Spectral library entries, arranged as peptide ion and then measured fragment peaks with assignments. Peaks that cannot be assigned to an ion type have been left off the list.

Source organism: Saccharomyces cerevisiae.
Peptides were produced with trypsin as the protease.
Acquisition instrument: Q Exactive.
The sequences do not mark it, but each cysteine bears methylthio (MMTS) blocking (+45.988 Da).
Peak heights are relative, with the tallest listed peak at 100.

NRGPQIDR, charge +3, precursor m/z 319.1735
[70.066, 100] [immonium P]
[84.045, 41] [immonium Q-17]
[86.097, 86] [immonium L/I]
[87.055, 10] [a1]
[88.039, 18] [immonium D]
[112.087, 8] [immonium R-17]
[158.092, 5] [y1-17]
[175.118, 69] [y1]
[271.148, 5] [b2]
[290.144, 19] [y2]
[328.172, 39] [b3]
[403.230, 34] [y3]
[514.260, 26] [y4-17]
Est. probability: 95%

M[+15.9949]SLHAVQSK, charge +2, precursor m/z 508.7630
[72.081, 20] [immonium V]
[84.045, 12] [immonium Q-17]
[84.081, 25] [immonium K-17]
[86.097, 24] [immonium L/I]
[101.071, 10] [immonium Q]
[110.071, 100] [immonium H]
[129.102, 31] [y1-18]
[130.086, 11] [y1-17]
[147.112, 18] [y1]
[171.076, 4] [b2-64]
[216.133, 5] [y2-18]
[234.144, 16] [y2]
[235.074, 15] [b2]
[335.186, 13] [y6^2]
[338.183, 4] [internal-SLH]
[345.176, 4] [y3-17]
[348.158, 9] [b3]
[391.731, 3] [y7^2]
[436.227, 4] [internal-HAVQ]
[461.269, 5] [y4]
[476.762, 19] [parent-64^2]
[499.755, 4] [parent-18^2]
[532.308, 20] [y5]
[556.249, 4] [b5]
[655.319, 9] [b6]
[669.367, 23] [y6]
Est. probability: 99%

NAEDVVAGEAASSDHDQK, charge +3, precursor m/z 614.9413
[129.066, 9] [internal-AG]
[129.102, 30] [y1-18]
[130.086, 11] [y1-17]
[143.118, 13] [internal-VA-28]
[147.112, 14] [y1]
[158.092, 100] [a2]
[171.112, 10] [internal-VA]
[173.092, 9] [internal-AE-28]
[186.087, 66] [b2]
[187.071, 24] [internal-GE]
[187.107, 25] [internal-DV-28]
[201.086, 11] [internal-AE]
[215.102, 30] [internal-DV]
[245.076, 15] [internal-ED]
[257.161, 15] [y2-18]
[258.108, 24] [internal-AGE]
[258.144, 36] [y2-17]
[275.170, 25] [y2]
[314.170, 24] [internal-DVV]
[315.129, 37] [b3]
[316.113, 13] [internal-AED]
[344.144, 15] [internal-EDV]
[415.180, 9] [internal-AEDV]
[430.155, 35] [b4]
[527.252, 47] [y4]
[608.263, 15] [y12^2]
[657.799, 14] [y13^2]
[729.313, 25] [y6]
[816.347, 63] [y7]
[887.386, 68] [y8]
[958.417, 56] [y9]
[1144.482, 79] [y11]
[1215.530, 84] [y12]
Est. probability: 99%

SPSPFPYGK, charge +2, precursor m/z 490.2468
[70.066, 69] [immonium P]
[84.081, 15] [immonium K-17]
[120.081, 12] [immonium F]
[129.102, 14] [y1-18]
[130.086, 5] [y1-17]
[136.075, 5] [immonium Y]
[147.112, 5] [y1]
[157.097, 79] [a2]
[185.092, 75] [b2]
[204.134, 18] [y2]
[217.133, 10] [internal-PF-28]
[233.127, 7] [internal-PY-28]
[245.128, 12] [internal-PF]
[254.113, 8] [b3-18]
[261.122, 4] [internal-PY]
[272.123, 18] [b3]
[354.689, 14] [y6^2]
[367.196, 8] [y3]
[389.198, 7] [y7-18^2]
[446.238, 7] [y4-18]
[446.730, 6] [y8^2]
[464.249, 100] [y4]
[611.317, 21] [y5]
[708.369, 52] [y6]
[795.401, 31] [y7]
Est. probability: 99%

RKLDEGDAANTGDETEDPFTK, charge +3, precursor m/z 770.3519
[248.159, 13] [y2]
[274.100, 10] [internal-TGD]
[350.188, 8] [b6^2]
[443.222, 11] [b8^2]
[492.278, 100] [y4]
[736.337, 13] [y6]
[814.406, 13] [b7]
[837.389, 15] [y7]
[885.439, 15] [b8]
[948.432, 10] [y8-18]
[956.476, 32] [b9]
[966.442, 12] [y8]
[1070.519, 32] [b10]
[1081.469, 14] [y9]
[1138.480, 49] [y10]
Est. probability: 90%

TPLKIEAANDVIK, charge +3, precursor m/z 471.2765
[102.055, 11] [immonium E]
[129.102, 100] [y1-18]
[130.086, 33] [y1-17]
[147.112, 55] [y1]
[171.112, 22] [a2]
[199.107, 14] [b2]
[242.186, 17] [y2-18]
[260.196, 17] [y2]
[329.144, 13] [internal-NDV]
[437.593, 19] [y12^3]
[550.819, 13] [y10^2]
[588.331, 20] [y5]
[659.374, 18] [y6]
[730.406, 23] [y7]
[859.449, 19] [y8]
[972.526, 25] [y9]
Est. probability: 99%